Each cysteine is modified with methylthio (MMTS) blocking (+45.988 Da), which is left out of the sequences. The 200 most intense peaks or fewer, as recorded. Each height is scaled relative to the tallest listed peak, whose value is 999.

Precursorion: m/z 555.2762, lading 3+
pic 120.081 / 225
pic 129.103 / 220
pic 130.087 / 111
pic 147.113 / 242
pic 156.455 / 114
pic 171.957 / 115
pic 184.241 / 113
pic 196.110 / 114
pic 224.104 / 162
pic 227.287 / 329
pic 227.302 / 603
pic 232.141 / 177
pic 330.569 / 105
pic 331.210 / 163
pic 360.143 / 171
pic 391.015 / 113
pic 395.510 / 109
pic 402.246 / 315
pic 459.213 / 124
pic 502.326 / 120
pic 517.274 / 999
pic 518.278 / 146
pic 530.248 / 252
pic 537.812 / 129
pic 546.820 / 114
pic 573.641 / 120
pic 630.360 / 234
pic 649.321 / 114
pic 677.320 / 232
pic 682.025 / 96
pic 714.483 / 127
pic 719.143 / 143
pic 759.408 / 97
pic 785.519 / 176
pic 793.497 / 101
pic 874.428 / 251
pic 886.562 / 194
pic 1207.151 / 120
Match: APCIVFIDEIDAVGR (prob. 99%)
PTMs: only the fixed ones
Ions assigned: 517.274 y5, 402.246 y4, 530.248 b5, 874.428 y8, 630.360 y6, 677.320 b6, 120.081 imm(F), 232.141 y2, 360.143 internal PCI, 331.210 y3, 518.278 y5 M+1, 459.213 internal PCIV, 649.321 a6, 759.408 y7

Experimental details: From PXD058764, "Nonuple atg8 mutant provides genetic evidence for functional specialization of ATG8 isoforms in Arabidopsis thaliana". Species of origin: Arabidopsis thaliana. Sample details: strain: Col-0; material: seedlings, 7-day-old; extract: streptavidin pull-down of biotinylated proteins, on-bead trypsin digest. enzyme=trypsin. The instrument was Orbitrap Exploris 480, and the fragmentation method was HCD.